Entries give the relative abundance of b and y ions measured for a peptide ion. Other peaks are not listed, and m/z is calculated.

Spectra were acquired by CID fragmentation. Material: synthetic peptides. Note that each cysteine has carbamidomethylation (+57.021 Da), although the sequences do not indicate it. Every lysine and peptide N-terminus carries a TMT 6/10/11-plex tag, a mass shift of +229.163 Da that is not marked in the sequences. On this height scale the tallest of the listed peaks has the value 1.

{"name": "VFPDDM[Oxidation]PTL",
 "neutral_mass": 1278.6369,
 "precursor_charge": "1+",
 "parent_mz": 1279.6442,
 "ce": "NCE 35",
 "peak_mz": [1148.55, 951.41, 950.45, 804.34, 803.41, 688.39, 476.31],
 "rel": [0.060, 0.170, 0.180, 0.150, 1.000, 0.230, 0.110],
 "ann": ["b(8)", "y(8)", "b(6)", "y(7)", "b(5)", "b(4)", "b(2)"]}

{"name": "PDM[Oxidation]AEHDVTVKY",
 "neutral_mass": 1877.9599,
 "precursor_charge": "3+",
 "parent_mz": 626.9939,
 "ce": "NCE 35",
 "peak_mz": [1090.61, 953.55, 926.42, 838.52, 789.37, 739.46, 719.37, 670.82, 660.32, 638.41, 610.33, 589.29, 570.76, 545.81, 539.34, 521.23, 463.72, 442.25],
 "rel": [0.013, 0.154, 0.013, 0.231, 0.167, 0.539, 0.077, 0.051, 0.026, 0.231, 0.013, 0.077, 0.590, 0.410, 0.410, 1.000, 0.167, 0.103],
 "ann": ["y(7)", "y(6)", "b(6)", "y(5)", "b(5)", "y(4)", "y(10)²⁺", "b(10)²⁺", "b(4)", "y(3)", "y(8)²⁺", "b(3)", "b(8)²⁺", "y(7)²⁺", "y(2)", "b(7)²⁺", "b(6)²⁺", "b(2)"]}

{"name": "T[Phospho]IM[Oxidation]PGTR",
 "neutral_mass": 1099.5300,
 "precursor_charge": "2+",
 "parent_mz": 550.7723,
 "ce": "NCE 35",
 "peak_mz": [926.43, 825.38, 690.36, 671.30, 577.28, 524.27, 430.24, 411.18, 175.12],
 "rel": [0.010, 0.010, 0.260, 0.680, 0.090, 0.060, 1.000, 0.170, 0.050],
 "ann": ["b(6)", "b(5)", "y(6)", "b(3)", "y(5)", "b(2)", "y(4)", "b(1)", "y(1)"]}

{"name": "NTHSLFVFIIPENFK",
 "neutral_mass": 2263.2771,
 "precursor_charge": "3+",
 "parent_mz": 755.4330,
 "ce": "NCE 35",
 "peak_mz": [1401.81, 1288.73, 1236.72, 1089.65, 1028.57, 976.57, 945.01, 929.50, 871.48, 863.48, 814.46, 766.43, 701.41, 644.87, 637.39, 588.32, 523.34, 514.79, 488.79, 465.26, 432.24, 391.72, 376.28],
 "rel": [0.060, 0.020, 0.010, 0.030, 0.020, 0.110, 0.060, 0.010, 0.030, 1.000, 0.020, 0.020, 0.980, 0.710, 0.050, 0.310, 0.030, 0.100, 0.020, 0.030, 0.180, 0.010, 0.030],
 "ann": ["b(10)", "b(9)", "y(8)", "y(7)", "b(7)", "y(6)", "b(14)²⁺", "b(6)", "b(13)²⁺", "y(5)", "b(12)²⁺", "y(4)", "b(10)²⁺", "b(9)²⁺", "y(3)", "b(8)²⁺", "y(2)", "b(7)²⁺", "y(6)²⁺", "b(6)²⁺", "y(5)²⁺", "b(5)²⁺", "y(1)"]}

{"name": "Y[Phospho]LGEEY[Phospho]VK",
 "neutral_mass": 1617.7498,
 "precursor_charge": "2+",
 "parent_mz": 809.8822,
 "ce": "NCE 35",
 "peak_mz": [1243.49, 1146.56, 1144.42, 1033.48, 976.46, 901.39, 847.42, 772.35, 718.37, 643.31, 586.28, 475.34, 473.20, 376.28],
 "rel": [0.770, 0.510, 0.290, 0.640, 0.020, 0.440, 0.070, 0.460, 0.350, 0.160, 0.450, 0.310, 0.510, 1.000],
 "ann": ["b(7)", "y(7)", "b(6)", "y(6)", "y(5)", "b(5)", "y(4)", "b(4)", "y(3)", "b(3)", "b(2)", "y(2)", "b(1)", "y(1)"]}

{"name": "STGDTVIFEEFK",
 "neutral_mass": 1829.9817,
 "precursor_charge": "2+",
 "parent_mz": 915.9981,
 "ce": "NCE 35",
 "peak_mz": [1514.79, 1455.72, 1413.75, 1356.72, 1308.65, 1241.70, 1179.61, 1140.65, 1050.57, 1041.58, 928.50, 903.50, 790.41, 781.43, 757.90, 707.38, 691.35, 678.87, 652.39, 590.30, 523.34, 521.29, 475.27, 418.25, 376.28, 317.20],
 "rel": [0.080, 0.290, 0.100, 0.110, 0.320, 0.880, 0.240, 0.230, 0.220, 0.580, 0.480, 0.350, 0.780, 0.350, 0.220, 0.010, 0.370, 0.090, 0.400, 1.000, 0.370, 0.010, 0.200, 0.060, 0.860, 0.050],
 "ann": ["y(11)", "b(11)", "y(10)", "y(9)", "b(10)", "y(8)", "b(9)", "y(7)", "b(8)", "y(6)", "y(5)", "b(7)", "b(6)", "y(4)", "y(11)²⁺", "y(10)²⁺", "b(5)", "y(9)²⁺", "y(3)", "b(4)", "y(2)", "y(6)²⁺", "b(3)", "b(2)", "y(1)", "b(1)"]}

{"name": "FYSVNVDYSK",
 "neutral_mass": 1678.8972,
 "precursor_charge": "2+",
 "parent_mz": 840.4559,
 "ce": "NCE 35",
 "peak_mz": [1304.64, 1303.67, 1217.60, 1140.61, 1054.54, 1053.58, 954.51, 939.51, 741.40, 726.40, 627.33, 626.37, 540.30, 463.31, 377.24, 376.28],
 "rel": [0.160, 0.260, 0.080, 0.250, 0.860, 0.160, 0.310, 0.180, 0.270, 0.200, 0.410, 1.000, 0.220, 0.120, 0.220, 0.140],
 "ann": ["b(9)", "y(9)", "b(8)", "y(8)", "b(7)", "y(7)", "y(6)", "b(6)", "y(4)", "b(4)", "b(3)", "y(3)", "b(2)", "y(2)", "b(1)", "y(1)"]}

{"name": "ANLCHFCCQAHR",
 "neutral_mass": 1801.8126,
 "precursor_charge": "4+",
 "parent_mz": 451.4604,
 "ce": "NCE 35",
 "peak_mz": [978.40, 972.49, 831.33, 825.42, 751.81, 746.33, 710.81, 688.36, 671.30, 646.78, 638.25, 566.77, 558.23, 543.57, 528.33, 511.27, 501.54, 489.71, 486.75, 463.53, 425.84, 416.17, 415.25, 413.22, 383.21, 372.49, 336.16, 326.81, 312.18, 301.21, 277.78, 256.14, 192.11, 175.12, 156.59],
 "rel": [0.010, 0.020, 0.041, 0.020, 0.010, 0.173, 0.255, 0.275, 0.092, 0.408, 0.214, 0.918, 1.000, 0.163, 0.418, 0.173, 0.204, 0.326, 0.316, 0.061, 0.184, 0.347, 0.582, 0.367, 1.000, 0.286, 0.082, 0.020, 0.623, 0.041, 0.041, 0.031, 0.041, 0.265, 0.061],
 "ann": ["y(7)", "b(6)", "y(6)", "b(5)", "y(11)²⁺", "b(10)²⁺", "b(9)²⁺", "b(4)", "y(5)", "b(8)²⁺", "y(9)²⁺", "b(7)²⁺", "y(8)²⁺", "b(11)³⁺", "b(3)", "y(4)", "y(11)³⁺", "y(7)²⁺", "b(6)²⁺", "y(10)³⁺", "y(9)³⁺", "y(6)²⁺", "b(2)", "b(5)²⁺", "y(3)", "y(8)³⁺", "y(5)²⁺", "y(7)³⁺", "y(2)", "b(1)", "y(6)³⁺", "y(4)²⁺", "y(3)²⁺", "y(1)", "y(2)²⁺"]}